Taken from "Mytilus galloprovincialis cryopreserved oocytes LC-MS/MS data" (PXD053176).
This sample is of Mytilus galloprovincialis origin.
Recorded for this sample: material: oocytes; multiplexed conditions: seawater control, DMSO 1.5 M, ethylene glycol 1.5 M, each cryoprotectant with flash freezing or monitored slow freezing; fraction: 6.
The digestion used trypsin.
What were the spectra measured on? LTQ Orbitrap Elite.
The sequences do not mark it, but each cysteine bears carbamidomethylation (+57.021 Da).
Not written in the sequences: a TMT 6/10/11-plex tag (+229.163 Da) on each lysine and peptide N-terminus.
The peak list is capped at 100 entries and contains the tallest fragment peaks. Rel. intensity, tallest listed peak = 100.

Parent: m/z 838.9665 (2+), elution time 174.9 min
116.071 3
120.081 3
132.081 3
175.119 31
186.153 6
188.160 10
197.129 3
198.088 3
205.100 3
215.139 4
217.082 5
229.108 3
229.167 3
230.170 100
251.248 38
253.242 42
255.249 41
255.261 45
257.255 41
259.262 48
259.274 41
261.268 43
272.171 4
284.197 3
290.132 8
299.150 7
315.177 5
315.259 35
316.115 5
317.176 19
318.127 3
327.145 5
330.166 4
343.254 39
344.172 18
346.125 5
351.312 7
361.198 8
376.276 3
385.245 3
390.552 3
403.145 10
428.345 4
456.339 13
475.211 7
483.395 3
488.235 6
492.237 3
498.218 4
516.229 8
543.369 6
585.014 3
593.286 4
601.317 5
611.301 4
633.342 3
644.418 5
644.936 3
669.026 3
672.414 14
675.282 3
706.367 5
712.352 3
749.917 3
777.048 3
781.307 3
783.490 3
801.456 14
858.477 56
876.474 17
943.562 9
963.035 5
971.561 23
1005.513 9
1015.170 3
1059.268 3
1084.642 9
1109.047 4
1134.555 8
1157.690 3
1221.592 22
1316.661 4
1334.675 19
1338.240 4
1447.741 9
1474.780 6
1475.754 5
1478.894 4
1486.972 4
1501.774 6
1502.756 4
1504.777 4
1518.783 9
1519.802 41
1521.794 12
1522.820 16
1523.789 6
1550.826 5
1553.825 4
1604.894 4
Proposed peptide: IISEEGILTMWR
Match confidence: 0.99
Other contenders: none close
Chemical formula: C73[13C]4H126N17[15N]O21S
Theoretical neutral mass: 1675.9170 Da
Precursor mass error: +0.9 ppm
Matched intensity: 44%
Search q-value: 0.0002
Protein: Solute carrier family 25 (Mitochondrial oxoglutarate transporter), member 11 (MGAL_10B026919, A0A8B6HFA9)
Species: Mytilus galloprovincialis
Precursor neutral mass: 1675.918 Da
Residues the ladder does not order: none
Labelled peaks:
y1	175.119
tag ion	230.170
int GIL	284.197
a1	315.259
int EEG	316.115
int ISE	330.166
b1	343.254
y2-NH3	344.172
int SEE	346.125
y2	361.198
int GILT	385.245
int SEEG	403.145
a2	428.345
b2	456.339
y3-NH3	475.211
y3	492.237
b3	543.369
y4	593.286
y10++	611.301
a4	644.418
b4	672.414
y5	706.367
b5	801.456
b6	858.477
y7	876.474
a7	943.562
b7	971.561
y8	1005.513
b8	1084.642
y9	1134.555
y10	1221.592
y11-H2O	1316.661
y11	1334.675